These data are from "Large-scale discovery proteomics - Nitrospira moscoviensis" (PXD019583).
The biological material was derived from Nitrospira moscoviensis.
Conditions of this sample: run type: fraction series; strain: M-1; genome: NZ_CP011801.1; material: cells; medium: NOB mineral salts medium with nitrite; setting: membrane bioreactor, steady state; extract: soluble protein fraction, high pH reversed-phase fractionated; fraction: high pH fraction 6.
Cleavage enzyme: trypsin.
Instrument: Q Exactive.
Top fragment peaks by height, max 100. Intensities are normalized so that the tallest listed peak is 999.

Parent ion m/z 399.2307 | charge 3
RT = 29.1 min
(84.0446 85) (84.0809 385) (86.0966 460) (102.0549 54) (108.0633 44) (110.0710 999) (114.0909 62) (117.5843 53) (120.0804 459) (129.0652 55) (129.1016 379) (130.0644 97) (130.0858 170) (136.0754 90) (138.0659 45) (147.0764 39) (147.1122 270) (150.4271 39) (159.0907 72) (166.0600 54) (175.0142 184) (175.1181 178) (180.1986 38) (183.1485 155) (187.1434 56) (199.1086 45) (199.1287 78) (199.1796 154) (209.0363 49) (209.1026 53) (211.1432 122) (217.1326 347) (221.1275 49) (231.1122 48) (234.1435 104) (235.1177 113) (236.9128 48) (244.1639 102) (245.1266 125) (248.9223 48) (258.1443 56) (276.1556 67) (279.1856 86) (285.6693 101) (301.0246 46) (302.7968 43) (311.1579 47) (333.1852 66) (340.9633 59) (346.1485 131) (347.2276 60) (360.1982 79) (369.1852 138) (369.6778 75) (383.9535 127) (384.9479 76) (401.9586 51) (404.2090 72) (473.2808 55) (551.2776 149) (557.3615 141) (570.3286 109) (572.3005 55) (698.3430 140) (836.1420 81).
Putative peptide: HPEKFPLLSK
Chance of being right: 0.99
Not ruled out: none
PTMs: none
Backbone bonds with an ion: 5 of 9
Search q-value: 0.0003
Peak labels:
mz,ion
84.0446,imm E-H2O
84.0809,imm K-NH3
86.0966,imm L/I
102.0549,imm E
110.0710,imm H
120.0804,imm F
129.1016,y1-H2O
130.0858,y1-NH3
147.1122,y1
234.1435,y2
235.1177,b2
279.1856,y5++
311.1579,b5-H2O++
346.1485,b3-H2O
347.2276,y3
557.3615,y5